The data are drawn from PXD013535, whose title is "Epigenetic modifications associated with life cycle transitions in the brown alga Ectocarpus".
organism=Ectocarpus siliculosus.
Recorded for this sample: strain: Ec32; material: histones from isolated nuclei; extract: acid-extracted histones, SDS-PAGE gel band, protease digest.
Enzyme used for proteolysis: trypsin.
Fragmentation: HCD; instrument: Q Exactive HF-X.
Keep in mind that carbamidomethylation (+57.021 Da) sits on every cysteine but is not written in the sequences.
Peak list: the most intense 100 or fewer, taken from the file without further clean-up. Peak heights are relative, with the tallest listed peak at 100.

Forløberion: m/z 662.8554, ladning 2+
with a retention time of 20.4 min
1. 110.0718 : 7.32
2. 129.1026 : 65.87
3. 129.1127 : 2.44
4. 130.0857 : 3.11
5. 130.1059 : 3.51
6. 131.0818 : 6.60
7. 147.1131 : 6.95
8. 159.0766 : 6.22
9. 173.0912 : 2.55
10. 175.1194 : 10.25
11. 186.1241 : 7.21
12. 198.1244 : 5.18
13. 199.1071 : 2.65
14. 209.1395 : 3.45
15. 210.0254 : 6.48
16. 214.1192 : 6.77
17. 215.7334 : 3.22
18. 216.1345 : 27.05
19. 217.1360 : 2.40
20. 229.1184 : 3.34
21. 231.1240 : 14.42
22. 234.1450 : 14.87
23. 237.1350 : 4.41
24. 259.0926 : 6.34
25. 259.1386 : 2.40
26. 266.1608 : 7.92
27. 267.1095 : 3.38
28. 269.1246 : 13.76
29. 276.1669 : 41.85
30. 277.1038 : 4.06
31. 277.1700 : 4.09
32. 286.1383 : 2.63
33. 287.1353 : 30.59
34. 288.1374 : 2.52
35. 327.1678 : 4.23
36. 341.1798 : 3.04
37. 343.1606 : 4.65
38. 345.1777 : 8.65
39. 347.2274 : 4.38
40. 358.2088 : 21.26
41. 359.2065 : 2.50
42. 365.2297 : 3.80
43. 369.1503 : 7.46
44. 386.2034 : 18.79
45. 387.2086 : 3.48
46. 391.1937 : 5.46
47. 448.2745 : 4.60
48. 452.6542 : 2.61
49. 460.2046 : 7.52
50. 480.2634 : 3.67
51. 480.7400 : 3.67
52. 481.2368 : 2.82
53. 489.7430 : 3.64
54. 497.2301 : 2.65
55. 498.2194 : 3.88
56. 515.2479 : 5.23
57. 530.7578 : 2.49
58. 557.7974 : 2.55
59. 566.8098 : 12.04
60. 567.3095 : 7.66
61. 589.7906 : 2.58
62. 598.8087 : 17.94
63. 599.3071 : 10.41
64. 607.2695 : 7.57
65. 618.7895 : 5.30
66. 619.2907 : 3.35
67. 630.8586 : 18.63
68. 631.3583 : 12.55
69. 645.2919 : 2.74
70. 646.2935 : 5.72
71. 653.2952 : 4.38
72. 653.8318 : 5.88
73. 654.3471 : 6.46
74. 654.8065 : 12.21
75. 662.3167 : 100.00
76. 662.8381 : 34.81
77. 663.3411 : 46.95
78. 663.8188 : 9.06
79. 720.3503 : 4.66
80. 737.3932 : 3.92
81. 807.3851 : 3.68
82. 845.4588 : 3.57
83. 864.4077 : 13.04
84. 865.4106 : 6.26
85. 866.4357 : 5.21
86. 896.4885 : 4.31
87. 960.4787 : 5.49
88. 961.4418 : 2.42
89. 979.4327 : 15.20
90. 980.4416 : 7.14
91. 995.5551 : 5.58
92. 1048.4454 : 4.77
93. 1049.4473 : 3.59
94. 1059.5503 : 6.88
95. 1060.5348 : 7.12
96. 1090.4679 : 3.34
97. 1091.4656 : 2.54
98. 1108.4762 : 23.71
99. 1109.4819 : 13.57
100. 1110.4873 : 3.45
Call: KHVDHM[+15.9949]ITLSK (0.99)
Modified residues: oxidation on M6; Elemental formula: C57H97N17O17S; Explained intensity: 30%; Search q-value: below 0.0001; Observed mass: 1323.696 Da; Order taken from the database: H5-I7
Ions assigned: 110.0718: imm. H, 129.1026: y1-H2O, 130.0857: y1-NH3, 130.1059: y1-H2O isotope, 147.1131: y1, 216.1345: y2-H2O, 217.1360: y2-H2O isotope, 234.1450: y2, 266.1608: b2, 347.2274: y3, 365.2297: b3, 448.2745: y4, 480.2634: b4, 480.7400: y8++, 481.2368: y8++ isotope, 489.7430: b8++, 566.8098: y10-CH4SO++, 567.3095: y10-CH4SO++ isotope, 598.8087: y10++, 599.3071: y10++ isotope, 630.8586: parent-CH4SO++, 631.3583: parent-CH4SO++ isotope, 654.3471: parent-NH3++, 845.4588: y7, 896.4885: y8-CH4SO, 960.4787: y8, 961.4418: b8-NH3, 995.5551: y9-CH4SO, 1059.5503: y9
Probable second peptide in the scan: SKEDGSITDDTR (2+), giving 175.1194: y1, 276.1669: y2, 345.1777: b3, 391.1937: y3, 460.2046: b4, 607.2695: y5, 720.3503: y6, 807.3851: y7, 864.4077: y8, 979.4327: y9, 1048.4454: b10, 1108.4762: y10